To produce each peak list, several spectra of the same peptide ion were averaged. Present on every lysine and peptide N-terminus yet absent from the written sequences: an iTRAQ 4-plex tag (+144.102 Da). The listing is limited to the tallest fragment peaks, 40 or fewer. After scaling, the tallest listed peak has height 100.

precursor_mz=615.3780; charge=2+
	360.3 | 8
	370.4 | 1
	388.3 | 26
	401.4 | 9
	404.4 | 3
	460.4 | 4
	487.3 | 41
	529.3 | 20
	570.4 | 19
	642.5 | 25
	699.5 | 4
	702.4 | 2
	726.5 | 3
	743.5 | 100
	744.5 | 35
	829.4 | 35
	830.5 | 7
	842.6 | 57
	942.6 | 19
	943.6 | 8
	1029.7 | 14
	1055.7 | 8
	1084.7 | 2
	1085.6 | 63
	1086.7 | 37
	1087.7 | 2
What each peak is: y6 at 743.5, y7 at 842.6, b3 at 487.3, y6 iso1 at 744.5, b6 at 829.4, b2 at 388.3, y5 at 642.5, y4 at 529.3, b4-H2O at 570.4, b7 at 942.6, y3 at 401.4, b8 at 1055.7, a2 at 360.3, b7 iso1 at 943.6, b6 iso1 at 830.5, y6-NH3 at 726.5
Proposed peptides:
#1 GWVTLQLIR: 0.99
Mods: only the fixed ones
Chemical formula: C55[13C]3H96N15[15N]O13
Theoretical neutral mass: 1228.7414 Da
Intensity explained: 76%
Taxon: Arabidopsis thaliana
Order not shown by the fragments: G1-W2

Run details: Sample: Arabidopsis thaliana. The peptide ions were fragmented by CID. The fragment scans are low resolution (about ±0.5 m/z).